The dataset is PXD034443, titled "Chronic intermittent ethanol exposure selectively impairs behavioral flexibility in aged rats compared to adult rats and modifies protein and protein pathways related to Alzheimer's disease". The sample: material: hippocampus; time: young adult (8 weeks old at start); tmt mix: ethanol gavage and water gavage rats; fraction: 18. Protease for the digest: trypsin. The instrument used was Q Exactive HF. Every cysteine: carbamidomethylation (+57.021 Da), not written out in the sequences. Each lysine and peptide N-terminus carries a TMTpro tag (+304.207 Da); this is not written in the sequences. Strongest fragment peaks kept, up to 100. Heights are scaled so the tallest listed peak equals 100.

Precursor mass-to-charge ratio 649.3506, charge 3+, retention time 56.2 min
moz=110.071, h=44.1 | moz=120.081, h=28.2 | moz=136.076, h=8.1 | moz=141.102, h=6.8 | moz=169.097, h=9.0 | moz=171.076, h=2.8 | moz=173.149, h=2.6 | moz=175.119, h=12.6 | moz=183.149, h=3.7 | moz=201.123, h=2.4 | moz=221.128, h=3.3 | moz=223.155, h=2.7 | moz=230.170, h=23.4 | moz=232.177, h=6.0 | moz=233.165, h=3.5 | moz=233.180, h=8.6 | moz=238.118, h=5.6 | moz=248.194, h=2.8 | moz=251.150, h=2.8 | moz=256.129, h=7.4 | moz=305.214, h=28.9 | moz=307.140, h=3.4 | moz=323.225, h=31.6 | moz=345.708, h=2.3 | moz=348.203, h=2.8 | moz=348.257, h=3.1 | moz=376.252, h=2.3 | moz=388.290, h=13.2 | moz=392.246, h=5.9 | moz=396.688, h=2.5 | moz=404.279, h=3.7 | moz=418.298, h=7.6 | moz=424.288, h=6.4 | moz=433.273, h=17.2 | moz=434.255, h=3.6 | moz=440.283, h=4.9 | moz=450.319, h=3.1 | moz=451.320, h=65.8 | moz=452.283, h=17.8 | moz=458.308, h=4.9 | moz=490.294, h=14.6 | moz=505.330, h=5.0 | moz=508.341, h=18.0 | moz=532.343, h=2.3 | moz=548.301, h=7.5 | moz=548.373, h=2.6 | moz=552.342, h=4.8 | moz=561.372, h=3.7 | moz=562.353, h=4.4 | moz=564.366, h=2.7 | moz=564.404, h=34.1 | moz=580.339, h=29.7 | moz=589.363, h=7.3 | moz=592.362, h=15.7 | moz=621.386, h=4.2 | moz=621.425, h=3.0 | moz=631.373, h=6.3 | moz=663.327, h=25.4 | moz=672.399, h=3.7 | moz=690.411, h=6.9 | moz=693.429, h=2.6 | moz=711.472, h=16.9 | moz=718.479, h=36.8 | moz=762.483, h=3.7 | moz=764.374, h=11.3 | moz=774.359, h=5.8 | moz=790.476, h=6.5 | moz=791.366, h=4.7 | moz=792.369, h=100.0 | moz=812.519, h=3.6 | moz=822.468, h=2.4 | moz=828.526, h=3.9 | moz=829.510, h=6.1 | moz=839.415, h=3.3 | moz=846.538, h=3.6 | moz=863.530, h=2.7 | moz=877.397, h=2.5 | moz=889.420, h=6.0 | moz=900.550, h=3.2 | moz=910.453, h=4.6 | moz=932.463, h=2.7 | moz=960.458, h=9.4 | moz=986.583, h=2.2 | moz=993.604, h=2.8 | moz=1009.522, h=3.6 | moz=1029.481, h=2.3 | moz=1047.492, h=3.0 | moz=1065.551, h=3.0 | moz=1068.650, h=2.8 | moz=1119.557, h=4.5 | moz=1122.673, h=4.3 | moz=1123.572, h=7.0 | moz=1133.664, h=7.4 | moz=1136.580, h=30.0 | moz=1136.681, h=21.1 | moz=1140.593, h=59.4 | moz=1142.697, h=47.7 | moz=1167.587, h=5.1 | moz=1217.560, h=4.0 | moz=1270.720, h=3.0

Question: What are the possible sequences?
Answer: {"QDDEPASSTFIK": "confident, 99%"}

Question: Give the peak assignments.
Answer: F immonium (120.08), int(PAS-18) (238.12), int(PAS) (256.13), whole tag (305.21), b1 (433.27), y1 (451.32), b2 (548.30), y2 (564.40), b3 (663.33), y3 (711.47), a4 (764.37), b4-18 (774.36), b4 (792.37), y4 (812.52), b5 (889.42), a6 (932.46), b6 (960.46), y6 (986.58), b7-18 (1029.48), b7 (1047.49), b9-18 (1217.56)